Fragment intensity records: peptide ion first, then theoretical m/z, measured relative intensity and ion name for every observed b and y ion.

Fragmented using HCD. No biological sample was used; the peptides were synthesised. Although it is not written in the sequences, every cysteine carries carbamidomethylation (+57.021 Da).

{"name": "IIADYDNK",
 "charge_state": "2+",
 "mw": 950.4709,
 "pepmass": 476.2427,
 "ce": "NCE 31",
 "msms": [[147.11, 0.16, "y(1)"], [227.18, 0.26, "b(2)"], [261.16, 0.22, "y(2)"], [298.21, 0.02, "b(3)"], [376.18, 0.08, "y(3)"], [419.70, 0.02, "y(7)++"], [539.25, 0.21, "y(4)"], [654.27, 0.13, "y(5)"], [725.31, 1.00, "y(6)"], [838.39, 0.22, "y(7)"]]}

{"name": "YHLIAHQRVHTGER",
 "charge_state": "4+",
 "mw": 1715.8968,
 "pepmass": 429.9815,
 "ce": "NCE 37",
 "msms": [[175.12, 0.76, "y(1)"], [231.62, 0.01, "y(4)++"], [300.15, 0.05, "y(5)++"], [301.13, 0.85, "b(2)"], [304.16, 0.03, "y(2)"], [361.18, 0.41, "y(3)"], [373.86, 0.26, "y(9)+++"], [397.54, 0.12, "y(10)+++"], [414.21, 0.31, "b(3)"], [427.73, 0.14, "y(7)++"], [462.23, 0.46, "y(4)"], [472.93, 0.05, "y(12)+++"], [491.76, 0.60, "y(8)++"], [510.28, 0.05, "b(8)++"], [518.62, 0.02, "y(13)+++"], [527.30, 0.03, "b(4)"], [560.29, 0.46, "y(9)++"], [595.81, 1.00, "y(10)++"], [598.33, 0.02, "b(5)"], [599.29, 0.20, "y(5)"], [652.35, 0.48, "y(11)++"], [698.36, 0.16, "y(6)"], [708.89, 0.19, "y(12)++"]]}

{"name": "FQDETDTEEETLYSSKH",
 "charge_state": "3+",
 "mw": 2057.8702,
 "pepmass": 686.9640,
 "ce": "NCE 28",
 "msms": [[156.08, 0.77, "y(1)"], [276.13, 0.78, "b(2)"], [284.17, 0.07, "y(2)"], [311.15, 0.07, "y(5)++"], [367.70, 0.05, "y(6)++"], [371.20, 0.16, "y(3)"], [391.16, 0.17, "b(3)"], [418.22, 0.09, "y(7)++"], [458.24, 0.52, "y(4)"], [482.74, 0.05, "y(8)++"], [520.20, 0.07, "b(4)"], [547.26, 0.04, "y(9)++"], [611.78, 0.05, "y(10)++"], [621.30, 0.74, "y(5)"], [662.31, 0.19, "y(11)++"], [719.82, 0.23, "y(12)++"], [734.38, 0.28, "y(6)"], [736.28, 0.06, "b(6)"], [770.34, 0.38, "y(13)++"], [834.87, 0.16, "y(14)++"], [835.43, 0.34, "y(7)"], [892.38, 1.00, "y(15)++"], [956.41, 0.04, "y(16)++"], [964.47, 0.22, "y(8)"], [966.37, 0.07, "b(8)"], [1093.52, 0.22, "y(9)"], [1095.41, 0.05, "b(9)"], [1222.56, 0.13, "y(10)"], [1224.45, 0.03, "b(10)"], [1323.61, 0.08, "y(11)"], [1325.50, 0.02, "b(11)"], [1438.63, 0.06, "y(12)"], [1539.68, 0.02, "y(13)"]]}

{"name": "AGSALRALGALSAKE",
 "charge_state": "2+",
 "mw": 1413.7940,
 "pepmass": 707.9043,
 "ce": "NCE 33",
 "msms": [[129.07, 0.03, "b(2)"], [148.06, 0.05, "y(1)"], [216.10, 0.04, "b(3)"], [276.16, 1.00, "y(2)"], [287.14, 0.05, "b(4)"], [347.19, 0.29, "y(3)"], [370.72, 0.01, "b(8)++"], [399.24, 0.04, "b(9)++"], [400.22, 0.03, "b(5)"], [434.22, 0.31, "y(4)"], [434.75, 0.13, "b(10)++"], [491.30, 0.07, "b(11)++"], [508.30, 0.01, "y(10)++"], [534.81, 0.11, "b(12)++"], [547.31, 0.10, "y(5)"], [556.32, 0.10, "b(6)"], [564.84, 0.01, "y(11)++"], [570.33, 0.01, "b(13)++"], [600.36, 0.02, "y(12)++"], [618.35, 0.03, "y(6)"], [627.36, 0.06, "b(7)"], [634.38, 0.05, "b(14)++"], [643.88, 0.09, "y(13)++"], [672.39, 0.02, "y(14)++"], [675.37, 0.09, "y(7)"], [740.44, 0.21, "b(8)"], [788.45, 0.02, "y(8)"], [797.46, 0.12, "b(9)"], [859.49, 0.03, "y(9)"], [868.50, 0.46, "b(10)"], [981.58, 0.51, "b(11)"], [1015.59, 0.02, "y(10)"], [1068.62, 0.49, "b(12)"], [1128.67, 0.01, "y(11)"], [1139.65, 0.98, "b(13)"], [1199.71, 0.01, "y(12)"], [1267.75, 0.01, "b(14)"]]}

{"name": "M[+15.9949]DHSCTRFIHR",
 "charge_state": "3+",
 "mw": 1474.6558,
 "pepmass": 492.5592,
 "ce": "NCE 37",
 "msms": [[175.12, 0.85, "y(1)"], [312.18, 0.12, "y(2)"], [415.24, 0.05, "y(6)++"], [425.26, 0.07, "y(3)"], [495.26, 0.17, "y(7)++"], [538.77, 1.00, "y(8)++"], [572.33, 0.10, "y(4)"], [607.30, 0.59, "y(9)++"], [664.82, 0.09, "y(10)++"]]}

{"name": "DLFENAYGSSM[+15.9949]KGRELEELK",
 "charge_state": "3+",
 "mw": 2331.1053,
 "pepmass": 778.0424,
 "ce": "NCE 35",
 "msms": [[147.11, 0.50, "y(1)"], [229.12, 1.00, "b(2)"], [260.20, 0.53, "y(2)"], [376.19, 0.26, "b(3)"], [389.24, 0.15, "y(3)"], [487.27, 0.02, "y(8)++"], [505.23, 0.10, "b(4)"], [518.28, 0.09, "y(4)"], [551.32, 0.01, "y(9)++"], [619.27, 0.02, "b(5)"], [624.83, 0.01, "y(10)++"], [631.37, 0.05, "y(5)"], [668.35, 0.04, "y(11)++"], [690.31, 0.10, "b(6)"], [711.87, 0.05, "y(12)++"], [740.38, 0.32, "y(13)++"], [760.41, 0.03, "y(6)"], [821.91, 0.38, "y(14)++"], [857.43, 0.19, "y(15)++"], [914.45, 0.27, "y(16)++"], [973.53, 0.11, "y(8)"], [978.97, 0.17, "y(17)++"], [1052.50, 0.07, "y(18)++"], [1101.63, 0.03, "y(9)"]]}

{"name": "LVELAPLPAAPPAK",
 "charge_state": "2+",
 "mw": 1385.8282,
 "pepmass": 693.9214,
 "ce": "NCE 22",
 "msms": [[147.11, 0.03, "y(1)"], [213.16, 0.15, "b(2)"], [342.20, 0.20, "b(3)"], [412.26, 0.13, "y(4)"], [431.26, 0.05, "y(9)++"], [455.29, 0.15, "b(4)"], [526.32, 0.41, "b(5)"], [587.85, 0.05, "y(12)++"], [651.38, 0.11, "y(7)"], [764.47, 0.02, "y(8)"], [861.52, 1.00, "y(9)"], [932.56, 0.20, "y(10)"], [1045.64, 0.07, "y(11)"], [1174.68, 0.06, "y(12)"]]}

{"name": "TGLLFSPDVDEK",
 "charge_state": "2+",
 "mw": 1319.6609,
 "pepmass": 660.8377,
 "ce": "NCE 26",
 "msms": [[147.11, 0.14, "y(1)"], [159.08, 0.09, "b(2)"], [272.16, 0.68, "b(3)"], [276.16, 0.08, "y(2)"], [385.24, 0.18, "b(4)"], [490.25, 0.10, "y(4)"], [532.31, 0.06, "b(5)"], [605.28, 0.03, "y(5)"], [619.34, 0.10, "b(6)"], [702.33, 1.00, "y(6)"], [789.36, 0.59, "y(7)"], [936.43, 0.71, "y(8)"], [1045.52, 0.03, "b(10)"], [1049.52, 0.31, "y(9)"], [1162.60, 0.03, "y(10)"]]}